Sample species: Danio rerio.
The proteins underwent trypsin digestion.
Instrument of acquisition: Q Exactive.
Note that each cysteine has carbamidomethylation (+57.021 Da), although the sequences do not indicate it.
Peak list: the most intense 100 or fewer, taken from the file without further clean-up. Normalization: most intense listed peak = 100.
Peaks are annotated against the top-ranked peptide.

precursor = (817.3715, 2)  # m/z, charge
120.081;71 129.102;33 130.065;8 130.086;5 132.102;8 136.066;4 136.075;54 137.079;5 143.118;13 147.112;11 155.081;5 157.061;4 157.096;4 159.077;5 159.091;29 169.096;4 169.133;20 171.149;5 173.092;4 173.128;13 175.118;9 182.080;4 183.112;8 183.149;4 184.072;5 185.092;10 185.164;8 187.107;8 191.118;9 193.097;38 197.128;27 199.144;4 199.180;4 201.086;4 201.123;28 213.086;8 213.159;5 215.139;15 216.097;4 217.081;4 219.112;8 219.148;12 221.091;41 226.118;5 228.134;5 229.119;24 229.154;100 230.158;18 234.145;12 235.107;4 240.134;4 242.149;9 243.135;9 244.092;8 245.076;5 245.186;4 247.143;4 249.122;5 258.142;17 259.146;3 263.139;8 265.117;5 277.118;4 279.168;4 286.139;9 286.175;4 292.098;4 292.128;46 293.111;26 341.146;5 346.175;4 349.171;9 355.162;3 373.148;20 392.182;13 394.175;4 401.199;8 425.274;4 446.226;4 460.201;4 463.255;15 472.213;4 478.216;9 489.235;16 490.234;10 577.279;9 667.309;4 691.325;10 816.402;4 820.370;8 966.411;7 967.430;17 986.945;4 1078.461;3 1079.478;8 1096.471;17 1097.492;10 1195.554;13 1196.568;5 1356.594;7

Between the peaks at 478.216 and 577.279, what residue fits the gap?
The residue matching the gap of 99.063 is valine (V), residue mass 99.068.

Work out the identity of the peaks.
- 147.11: y1+
- 234.15: y2+
- 349.17: y3+
- 478.22: y4+
- 577.28: y5+
- 691.33: y6+
- 820.37: y7+
- 967.43: y8+
- 1096.47: y9+
- 1195.55: y10+
- 221.09: b2+
- 292.13: b3+
- 667.31: b6+
- 129.10: y1-H2O+
- 130.09: y1-NH3+
- 460.20: y4-H2O+
- 1078.46: y9-H2O+
- 193.10: a2+
- 120.08: imm F
- 136.08: imm Y
- 137.08: imm Y iso1
- 1196.57: y10+ iso1

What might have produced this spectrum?
GYAFVEFENVEDSK (firm)

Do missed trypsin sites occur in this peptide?
None present.

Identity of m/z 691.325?
mz=691.325; ion=y6+; description=the last 6 residues (NVEDSK), charge 1+

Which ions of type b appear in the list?
b2, b3 and b6.